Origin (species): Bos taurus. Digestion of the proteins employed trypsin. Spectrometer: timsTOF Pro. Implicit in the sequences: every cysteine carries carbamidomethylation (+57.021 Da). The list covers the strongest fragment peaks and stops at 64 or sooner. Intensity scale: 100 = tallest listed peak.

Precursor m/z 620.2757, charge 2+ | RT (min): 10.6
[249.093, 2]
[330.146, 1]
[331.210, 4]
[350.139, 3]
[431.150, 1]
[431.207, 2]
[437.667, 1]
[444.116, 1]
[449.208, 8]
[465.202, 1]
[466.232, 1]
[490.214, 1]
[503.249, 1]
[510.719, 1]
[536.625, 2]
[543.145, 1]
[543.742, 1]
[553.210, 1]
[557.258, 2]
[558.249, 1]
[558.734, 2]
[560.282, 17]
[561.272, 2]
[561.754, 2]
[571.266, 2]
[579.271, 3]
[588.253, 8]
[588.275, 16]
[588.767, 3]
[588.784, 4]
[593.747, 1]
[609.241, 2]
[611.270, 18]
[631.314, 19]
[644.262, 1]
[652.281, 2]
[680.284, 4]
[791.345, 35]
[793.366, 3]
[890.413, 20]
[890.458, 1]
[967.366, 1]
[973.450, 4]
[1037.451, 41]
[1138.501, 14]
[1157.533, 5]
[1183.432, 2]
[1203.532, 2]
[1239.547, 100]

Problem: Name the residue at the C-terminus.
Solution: The residue is arginine (R).

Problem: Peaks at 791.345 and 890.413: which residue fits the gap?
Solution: The two peaks differ by 99.068; this matches valine (V), residue mass 99.068.

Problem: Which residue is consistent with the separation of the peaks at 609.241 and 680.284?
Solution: Gap: 71.043 | Match: alanine (A) | Residue mass: 71.037

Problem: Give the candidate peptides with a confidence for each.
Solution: TTM(ox)VCAGGDGVR [0.99]

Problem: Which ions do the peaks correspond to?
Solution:
  331.210 y3+ +GVR
  503.249 y5+ +GD
  560.282 y6+ +G
  631.314 y7+ +A
  791.345 y8+ +C
  890.413 y9+ +V
  1037.451 y10+ +M(ox)
  1138.501 y11+ +T
  350.139 b3+ +TTM(ox)
  449.208 b4+ +V
  609.241 b5+ +C
  680.284 b6+ +A
  973.450 y10-CH4SO+
  510.719 y10-NH3++
  652.281 a6+
  588.275 precursor-CH4SO++
  611.270 precursor-H2O++
  1239.547 precursor+
  249.093 internal TM(ox)

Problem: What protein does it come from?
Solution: Chymotrypsin-like elastase family member 1 (CELA1, Q28153), residues 196 to 207.

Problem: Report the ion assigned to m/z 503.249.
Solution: m/z 503.249 is identified as y5+, representing the last 5 residues (GDGVR), charge 1+.